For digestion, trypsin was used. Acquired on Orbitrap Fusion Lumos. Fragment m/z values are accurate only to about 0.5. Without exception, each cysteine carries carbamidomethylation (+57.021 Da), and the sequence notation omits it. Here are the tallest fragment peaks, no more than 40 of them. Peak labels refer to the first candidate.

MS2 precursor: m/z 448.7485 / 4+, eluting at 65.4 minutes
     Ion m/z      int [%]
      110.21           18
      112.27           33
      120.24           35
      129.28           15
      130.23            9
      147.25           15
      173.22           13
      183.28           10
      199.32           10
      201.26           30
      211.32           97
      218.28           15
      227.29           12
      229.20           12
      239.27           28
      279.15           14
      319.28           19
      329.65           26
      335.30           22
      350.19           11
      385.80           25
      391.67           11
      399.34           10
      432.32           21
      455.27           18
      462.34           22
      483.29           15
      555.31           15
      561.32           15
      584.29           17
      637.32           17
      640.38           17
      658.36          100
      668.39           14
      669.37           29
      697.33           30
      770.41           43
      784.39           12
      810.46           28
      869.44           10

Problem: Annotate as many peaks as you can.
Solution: y(1)+ +K at 147.25 | y(2)+ +A at 218.28 | y(4)+ +HQ at 483.29 | y(6)+ +GE at 669.37 | y(6)++ at 335.30 | y(7)+ +T at 770.41 | y(7)++ at 385.80 | y(8)+ +V at 869.44 | b(5)+ at 584.29 | b(6)+ +L at 697.33 | b(7)+ +L at 810.46 | b(8)++ +L at 462.34 | Imm-F at 120.24

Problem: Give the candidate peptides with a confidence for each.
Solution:
1) LGFEHLLLVTGEHQAK [almost certain, 99%]

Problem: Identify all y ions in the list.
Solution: y1, y2, y4, y6, y7 and y8.

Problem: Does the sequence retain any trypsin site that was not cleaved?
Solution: None present.